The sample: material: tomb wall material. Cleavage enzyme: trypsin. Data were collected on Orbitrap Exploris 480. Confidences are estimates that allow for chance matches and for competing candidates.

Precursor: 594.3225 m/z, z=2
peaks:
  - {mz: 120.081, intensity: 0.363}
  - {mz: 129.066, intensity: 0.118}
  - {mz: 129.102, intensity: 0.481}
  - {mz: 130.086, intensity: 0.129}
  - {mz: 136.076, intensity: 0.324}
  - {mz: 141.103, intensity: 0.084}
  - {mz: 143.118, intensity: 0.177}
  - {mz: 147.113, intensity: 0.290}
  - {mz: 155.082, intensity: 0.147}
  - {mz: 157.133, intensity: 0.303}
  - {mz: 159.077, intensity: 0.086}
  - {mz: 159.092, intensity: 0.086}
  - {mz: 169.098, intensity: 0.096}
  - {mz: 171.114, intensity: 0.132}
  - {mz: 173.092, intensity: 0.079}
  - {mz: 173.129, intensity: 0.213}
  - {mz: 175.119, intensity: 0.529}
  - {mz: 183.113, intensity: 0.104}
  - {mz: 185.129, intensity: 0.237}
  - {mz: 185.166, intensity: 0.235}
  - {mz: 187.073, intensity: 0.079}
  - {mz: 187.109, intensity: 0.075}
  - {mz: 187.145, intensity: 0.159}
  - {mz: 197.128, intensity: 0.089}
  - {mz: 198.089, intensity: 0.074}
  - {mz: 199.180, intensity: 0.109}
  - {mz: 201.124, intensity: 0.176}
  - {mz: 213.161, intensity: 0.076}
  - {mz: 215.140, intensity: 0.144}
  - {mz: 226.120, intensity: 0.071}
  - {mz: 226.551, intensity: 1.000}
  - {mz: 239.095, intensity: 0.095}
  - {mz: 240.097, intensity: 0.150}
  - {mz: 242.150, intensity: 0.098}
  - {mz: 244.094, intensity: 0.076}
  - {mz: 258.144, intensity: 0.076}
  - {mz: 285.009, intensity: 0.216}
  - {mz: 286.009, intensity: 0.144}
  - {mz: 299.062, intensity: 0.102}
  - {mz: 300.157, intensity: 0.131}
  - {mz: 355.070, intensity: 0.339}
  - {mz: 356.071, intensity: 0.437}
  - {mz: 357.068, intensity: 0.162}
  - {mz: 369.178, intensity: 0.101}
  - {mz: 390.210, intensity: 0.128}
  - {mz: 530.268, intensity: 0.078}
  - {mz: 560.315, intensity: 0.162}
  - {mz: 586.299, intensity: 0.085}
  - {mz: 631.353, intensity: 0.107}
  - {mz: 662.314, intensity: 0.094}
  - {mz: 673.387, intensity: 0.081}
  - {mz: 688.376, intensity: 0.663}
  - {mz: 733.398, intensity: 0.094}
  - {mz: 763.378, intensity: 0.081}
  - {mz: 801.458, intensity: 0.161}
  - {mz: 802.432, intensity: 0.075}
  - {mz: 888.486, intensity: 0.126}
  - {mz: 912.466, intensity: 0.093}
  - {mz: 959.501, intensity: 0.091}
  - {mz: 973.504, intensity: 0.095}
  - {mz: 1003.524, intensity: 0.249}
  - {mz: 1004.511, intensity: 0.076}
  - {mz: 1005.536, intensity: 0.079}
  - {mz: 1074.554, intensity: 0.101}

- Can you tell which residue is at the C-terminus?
  Arginine (R)

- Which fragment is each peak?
    175.119 y1 +R
  390.210 y4 +GAS
  560.315 y6 +AV
  631.353 y7 +A
  688.376 y8 +G
  801.458 y9 +L
  888.486 y10 +S
  1003.524 y11 +D
  1074.554 y12 +A
  185.129 b2 +LA
  300.157 b3 +D
  369.178 b4-H2O
  157.133 a2
  242.150 internal LGA
  258.144 internal SLG

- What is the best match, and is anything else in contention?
  LADSLGAAVGASR
Posterior probability: 99%

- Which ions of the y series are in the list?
  y1, y4, y6, y7, y8, y9, y10, y11 and y12.

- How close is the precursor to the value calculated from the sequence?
  Theoretical m/z = 594.3226, thus error = -0.1 ppm.

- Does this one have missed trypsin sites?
  The peptide contains none.

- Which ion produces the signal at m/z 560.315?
  m/z: 560.315 | Ion: y6 | Description: the last 6 residues (AVGASR), charge 1+